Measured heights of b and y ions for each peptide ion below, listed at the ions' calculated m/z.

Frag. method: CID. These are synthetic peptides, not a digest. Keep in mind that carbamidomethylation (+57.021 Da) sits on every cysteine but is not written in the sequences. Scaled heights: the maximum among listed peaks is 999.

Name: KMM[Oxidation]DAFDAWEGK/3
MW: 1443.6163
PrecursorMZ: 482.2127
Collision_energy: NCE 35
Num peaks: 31
147.1128 48 y(1)
167.0921 4 y(3)^2
204.0927 87 b(3)^2
204.1343 87 y(2)
260.1317 53 y(4)^2
260.1427 53 b(2)
261.6062 26 b(4)^2
295.6503 201 y(5)^2
297.1247 82 b(5)^2
333.1768 178 y(3)
353.1638 373 y(6)^2
370.6589 341 b(6)^2
407.1781 147 b(3)
426.6980 386 y(7)^2
428.1724 613 b(7)^2
462.2165 30 y(8)^2
463.6910 999 b(8)^2
519.2562 619 y(4)
522.2051 194 b(4)
556.7306 197 b(9)^2
590.2933 414 y(5)
593.2422 627 b(5)
593.2477 627 y(10)^2
621.2519 190 b(10)^2
649.7626 36 b(11)^2
658.7679 25 y(11)^2
705.3203 630 y(6)
740.3106 214 b(6)
852.3887 57 y(7)
855.3375 119 b(7)
926.3746 32 b(8)

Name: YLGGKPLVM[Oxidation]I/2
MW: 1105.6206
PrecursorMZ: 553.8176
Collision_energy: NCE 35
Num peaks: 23
260.1499 2 b(5)^2
277.1547 292 b(2)
279.1373 105 y(2)
334.1761 23 b(3)
365.2183 2 b(7)^2
378.2057 29 y(3)
387.2331 2 y(7)^2
391.1976 11 b(4)
414.7525 7 b(8)^2
415.7439 3 y(8)^2
472.2859 37 y(9)^2
488.2702 684 b(9)^2
491.2898 6 y(4)
519.2925 95 b(5)
588.3425 78 y(5)
616.3453 2 b(6)
716.4375 16 y(6)
729.4294 40 b(7)
773.4590 36 y(7)
828.4978 195 b(8)
830.4804 999 y(8)
943.5645 17 y(9)
975.5332 95 b(9)

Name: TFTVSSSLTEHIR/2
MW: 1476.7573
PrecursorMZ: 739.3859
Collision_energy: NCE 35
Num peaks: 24
249.1234 44 b(2)
288.2030 119 y(2)
350.1711 112 b(3)
425.2619 265 y(3)
428.2378 15 y(7)^2
449.2395 32 b(4)
471.7538 59 y(8)^2
515.2698 194 y(9)^2
554.3045 203 y(4)
564.8040 196 y(10)^2
595.7880 36 b(11)^2
615.3279 472 y(11)^2
652.3301 216 b(12)^2
655.3522 582 y(5)
688.8621 152 y(12)^2
768.4363 170 y(6)
855.4683 352 y(7)
924.4673 56 b(9)
942.5003 625 y(8)
1029.5323 999 y(9)
1128.6007 348 y(10)
1190.5688 96 b(11)
1229.6484 229 y(11)
1303.6528 244 b(12)

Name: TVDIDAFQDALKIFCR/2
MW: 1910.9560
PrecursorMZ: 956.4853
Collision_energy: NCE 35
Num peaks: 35
316.1503 96 b(3)
335.1496 63 y(2)
429.2344 28 b(4)
482.2180 599 y(3)
544.2613 73 b(5)
595.3021 558 y(4)
615.2985 59 b(6)
649.3397 120 y(10)^2
659.3379 7 b(12)^2
684.8583 999 y(11)^2
723.3970 509 y(5)
742.3718 141 y(12)^2
762.3668 68 b(7)
789.4141 14 b(14)^2
798.9138 523 y(13)^2
836.4811 267 y(6)
856.4272 806 y(14)^2
869.4294 19 b(15)^2
890.4254 73 b(8)
905.9614 70 y(15)^2
907.5182 787 y(7)
1005.4524 140 b(9)
1022.5452 497 y(8)
1076.4895 73 b(10)
1150.6038 562 y(9)
1189.5735 73 b(11)
1297.6721 491 y(10)
1317.6685 36 b(12)
1368.7092 366 y(11)
1430.7526 368 b(13)
1483.7362 284 y(12)
1577.8210 44 b(14)
1596.8203 16 y(13)
1711.8472 42 y(14)
1737.8517 18 b(15)

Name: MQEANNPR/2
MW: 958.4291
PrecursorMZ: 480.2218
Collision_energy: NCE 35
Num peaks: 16
175.1190 32 y(1)
250.6324 2 y(4)^2
260.1064 353 b(2)
272.1717 215 y(2)
286.1510 6 y(5)^2
386.2146 100 y(3)
389.1489 205 b(3)
414.7016 137 y(7)^2
460.1860 186 b(4)
500.2576 140 y(4)
571.2947 269 y(5)
574.2289 52 b(5)
688.2719 83 b(6)
700.3373 999 y(6)
785.3246 13 b(7)
828.3959 81 y(7)

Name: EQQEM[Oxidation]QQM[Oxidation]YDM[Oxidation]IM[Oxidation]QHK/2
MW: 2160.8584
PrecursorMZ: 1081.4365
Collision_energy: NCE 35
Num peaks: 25
386.1670 11 b(3)
412.2303 33 y(3)
515.2096 27 b(4)
559.2657 235 y(4)
662.2450 62 b(5)
672.3497 118 y(5)
790.3036 27 b(6)
819.3851 999 y(6)
824.3353 278 y(12)^2
888.8566 191 y(13)^2
918.3622 101 b(7)
934.4121 498 y(7)
1065.3976 47 b(8)
1097.4755 114 y(8)
1228.4609 87 b(9)
1244.5109 292 y(9)
1343.4878 384 b(10)
1372.5695 90 y(10)
1490.5232 20 b(11)
1500.6279 56 y(11)
1603.6073 140 b(12)
1647.6633 28 y(12)
1750.6427 47 b(13)
1776.7059 28 y(13)
1878.7013 64 b(14)

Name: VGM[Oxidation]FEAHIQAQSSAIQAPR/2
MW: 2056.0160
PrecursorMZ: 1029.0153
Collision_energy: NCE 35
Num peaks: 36
343.2088 40 y(3)
451.2010 26 b(4)
471.2674 77 y(4)
584.3515 145 y(5)
651.2807 35 b(6)
655.3886 228 y(6)
701.8246 22 b(13)^2
703.8786 111 y(13)^2
739.3972 84 y(14)^2
742.4206 105 y(7)
788.3396 341 b(7)
793.8852 105 b(15)^2
803.9185 101 y(15)^2
829.4526 372 y(8)
857.9145 17 b(16)^2
877.4526 119 y(16)^2
901.4236 598 b(8)
950.9703 73 y(17)^2
957.5112 359 y(9)
979.4811 203 y(18)^2
1100.5193 155 b(10)
1156.6069 999 y(11)
1228.5779 144 b(11)
1269.6909 684 y(12)
1315.6100 96 b(12)
1402.6420 69 b(13)
1406.7499 629 y(13)
1473.6791 28 b(14)
1477.7870 301 y(14)
1586.7632 152 b(15)
1606.8296 33 y(15)
1714.8218 258 b(16)
1753.8979 45 y(16)
1785.8589 231 b(17)
1882.9116 110 b(18)
1900.9333 33 y(17)

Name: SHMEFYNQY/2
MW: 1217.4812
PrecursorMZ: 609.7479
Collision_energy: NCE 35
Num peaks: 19
182.0812 83 y(1)
225.0982 41 b(2)
243.0943 92 b(4)^2
310.1397 126 y(2)
356.1387 31 b(3)
398.1602 53 b(6)^2
424.1827 241 y(3)
455.1816 203 b(7)^2
485.1813 185 b(4)
519.2109 999 b(8)^2
566.2318 6 y(8)^2
587.2460 301 y(4)
632.2497 438 b(5)
734.3144 95 y(5)
795.3130 678 b(6)
863.3570 11 y(6)
909.3560 354 b(7)
994.3975 18 y(7)
1037.4146 526 b(8)

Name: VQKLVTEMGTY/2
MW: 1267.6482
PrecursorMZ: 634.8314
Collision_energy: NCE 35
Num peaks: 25
182.0812 71 y(1)
228.1343 212 b(2)
283.1288 112 y(2)
335.2183 57 b(6)^2
340.1503 132 y(3)
356.2292 85 b(3)
465.2599 24 b(8)^2
469.3133 158 b(4)
471.1908 292 y(4)
493.7706 17 b(9)^2
521.2679 125 y(9)^2
544.2944 813 b(10)^2
568.3817 999 b(5)
585.2972 155 y(10)^2
600.2334 170 y(5)
669.4294 248 b(6)
701.2811 868 y(6)
798.4720 356 b(7)
800.3495 169 y(7)
913.4335 202 y(8)
929.5125 331 b(8)
986.5339 130 b(9)
1041.5286 397 y(9)
1087.5817 222 b(10)
1169.5870 3 y(10)

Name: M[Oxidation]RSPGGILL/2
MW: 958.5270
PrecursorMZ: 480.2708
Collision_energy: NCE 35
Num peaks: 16
244.6179 1 b(4)^2
245.1860 183 y(2)
301.6394 1 b(6)^2
304.1438 10 b(2)
358.1814 121 b(7)^2
358.2700 121 y(3)
391.1758 32 b(3)
414.7234 999 b(8)^2
488.2286 1 b(4)
545.2501 6 b(5)
569.3657 34 y(6)
602.2715 16 b(6)
656.3978 10 y(7)
715.3556 469 b(7)
812.4988 1 y(8)
828.4396 67 b(8)

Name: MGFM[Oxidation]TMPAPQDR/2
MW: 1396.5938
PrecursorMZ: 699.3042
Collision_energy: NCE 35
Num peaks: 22
290.1459 6 y(2)
336.1376 23 b(3)
342.1772 2 y(6)^2
418.2045 5 y(3)
458.2213 2 y(8)^2
483.1730 49 b(4)
515.2573 253 y(4)
531.7390 19 y(9)^2
584.2207 52 b(5)
586.2944 32 y(5)
605.2732 63 y(10)^2
683.3471 999 y(6)
715.2612 120 b(6)
812.3140 17 b(7)
814.3876 135 y(7)
883.3511 131 b(8)
915.4353 98 y(8)
980.4039 2 b(9)
1062.4707 27 y(9)
1108.4624 7 b(10)
1223.4894 20 b(11)
1266.5605 3 y(11)

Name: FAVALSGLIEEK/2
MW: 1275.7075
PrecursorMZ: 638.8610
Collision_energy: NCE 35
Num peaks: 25
219.1128 154 b(2)
276.1554 58 y(2)
318.1812 178 b(3)
388.2134 22 y(7)^2
389.2183 161 b(4)
405.1980 212 y(3)
444.7555 21 y(8)^2
480.2740 7 y(9)^2
502.3024 334 b(5)
518.2820 191 y(4)
529.8082 201 y(10)^2
565.3268 9 y(11)^2
589.3344 222 b(6)
631.3661 77 y(5)
646.3559 16 b(7)
688.3876 637 y(6)
759.4399 145 b(8)
775.4196 999 y(7)
872.5240 246 b(9)
888.5037 497 y(8)
959.5408 500 y(9)
1001.5666 76 b(10)
1058.6093 263 y(10)
1129.6464 18 y(11)
1130.6093 68 b(11)

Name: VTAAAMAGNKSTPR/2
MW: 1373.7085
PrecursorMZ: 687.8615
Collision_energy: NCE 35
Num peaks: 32
201.1234 23 b(2)
272.1605 167 b(3)
272.1717 167 y(2)
343.1976 47 b(4)
373.2194 167 y(3)
380.2090 34 y(7)^2
414.2347 151 b(5)
458.2395 38 b(10)^2
460.2514 284 y(4)
481.2478 161 y(9)^2
516.7664 363 y(10)^2
545.2752 136 b(6)
552.2793 340 b(12)^2
552.2849 340 y(11)^2
587.8035 999 y(12)^2
588.3464 999 y(5)
616.3123 298 b(7)
638.3273 403 y(13)^2
673.3338 97 b(8)
702.3893 140 y(6)
759.4108 797 y(7)
787.3767 56 b(9)
830.4479 827 y(8)
915.4717 77 b(10)
961.4884 669 y(9)
1002.5037 133 b(11)
1032.5255 378 y(10)
1103.5514 241 b(12)
1103.5626 241 y(11)
1174.5997 73 y(12)
1200.6041 42 b(13)
1275.6473 12 y(13)